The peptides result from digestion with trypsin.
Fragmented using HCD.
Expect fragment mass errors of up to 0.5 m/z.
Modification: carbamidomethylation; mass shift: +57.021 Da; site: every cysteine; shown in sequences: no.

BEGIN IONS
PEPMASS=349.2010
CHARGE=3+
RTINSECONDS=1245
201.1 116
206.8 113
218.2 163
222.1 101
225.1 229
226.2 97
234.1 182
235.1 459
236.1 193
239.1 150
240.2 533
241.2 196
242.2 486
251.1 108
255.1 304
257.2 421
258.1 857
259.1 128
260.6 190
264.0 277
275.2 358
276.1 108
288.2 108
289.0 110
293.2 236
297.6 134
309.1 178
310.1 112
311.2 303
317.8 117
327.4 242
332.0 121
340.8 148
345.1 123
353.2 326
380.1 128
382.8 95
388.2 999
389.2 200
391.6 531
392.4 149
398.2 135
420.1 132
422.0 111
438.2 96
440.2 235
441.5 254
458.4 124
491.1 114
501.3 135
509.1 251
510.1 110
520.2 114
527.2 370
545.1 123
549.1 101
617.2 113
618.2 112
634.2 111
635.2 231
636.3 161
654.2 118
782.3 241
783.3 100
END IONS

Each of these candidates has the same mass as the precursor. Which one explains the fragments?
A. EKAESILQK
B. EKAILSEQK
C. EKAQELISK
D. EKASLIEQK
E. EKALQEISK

Option A: EKAESILQK.

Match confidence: very strong
Fragment matches:
240.2	b2-H2O
251.1	y4 2+
257.2	y2-H2O
258.1	b2
275.2	y2
311.2	b3-H2O
388.2	y3
389.2	y3 13C
501.3	y4
545.1	b5